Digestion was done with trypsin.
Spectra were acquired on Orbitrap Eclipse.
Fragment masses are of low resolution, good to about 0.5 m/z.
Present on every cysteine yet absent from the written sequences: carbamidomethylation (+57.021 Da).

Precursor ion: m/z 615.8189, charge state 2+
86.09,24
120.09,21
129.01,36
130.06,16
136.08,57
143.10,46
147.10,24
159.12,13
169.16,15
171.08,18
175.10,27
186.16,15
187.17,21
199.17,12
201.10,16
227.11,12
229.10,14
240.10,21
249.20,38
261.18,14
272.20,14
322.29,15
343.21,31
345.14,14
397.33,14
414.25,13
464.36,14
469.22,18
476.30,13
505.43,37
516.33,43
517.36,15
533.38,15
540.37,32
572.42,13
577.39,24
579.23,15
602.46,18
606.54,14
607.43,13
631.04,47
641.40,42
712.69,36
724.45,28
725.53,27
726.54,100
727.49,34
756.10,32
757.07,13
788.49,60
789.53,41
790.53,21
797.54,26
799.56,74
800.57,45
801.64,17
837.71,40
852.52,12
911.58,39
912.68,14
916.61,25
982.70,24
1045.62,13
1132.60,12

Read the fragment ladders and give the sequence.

The precursor sits at m/z 615.8189 with charge 2+, so the neutral mass is 1229.623 Da.

y series, read from the C-terminus, starting from water plus a proton (19.018):
y1 175.10: +156.08 = R
y2 272.20: +97.10 = P
y4 516.33: +244.13 = a gap, perhaps D + E, or F + P, or L/I + M, or M(+15.99) + P
y6 726.54: +210.21 = a gap, perhaps L/I + P
y7 797.54: +71.00 = A
y8 911.58: +114.04 = N
y9 982.70: +71.12 = A
From the last y ion to the intact peptide (MH+): 247.93 = a gap, perhaps F + T, or M(+15.99) + T

b ladder from the N-terminus, baseline proton = 1.007:
b2 249.20: +248.19 = a gap, perhaps F + T, or M(+15.99) + T
b ion 602.46: +353.26 = a stretch of undetermined residues

Given the precursor mass, the b ion at 602.46 and the y ion at 726.54 break bonds that are 97.36 apart: P
Given the precursor mass, the b ion at 602.46 and the y ion at 516.33 break bonds that are 112.85 apart: L/I

Putting the steps together: [248.19]ANAPL[244.13]PR. This is not a full sequence. Any L could be I.

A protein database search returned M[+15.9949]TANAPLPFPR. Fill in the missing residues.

248.19: M[+15.9949]T, 248.083 by calculation
244.13: PF, 244.121 by calculation
Its calculated mass is 1229.623 Da, and the precursor gives 1229.623.

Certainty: very strong, 99%
Matched peaks:
- y1, 175.10
- y2, 272.20
- y4, 516.33
- y6, 726.54
- y7, 797.54
- y8, 911.58
- y9, 982.70
- b2, 249.20
- b6, 602.46
- L/I immonium, 86.09
- y4 isotope, 517.36
- y6 isotope, 727.49
- y8 isotope, 912.68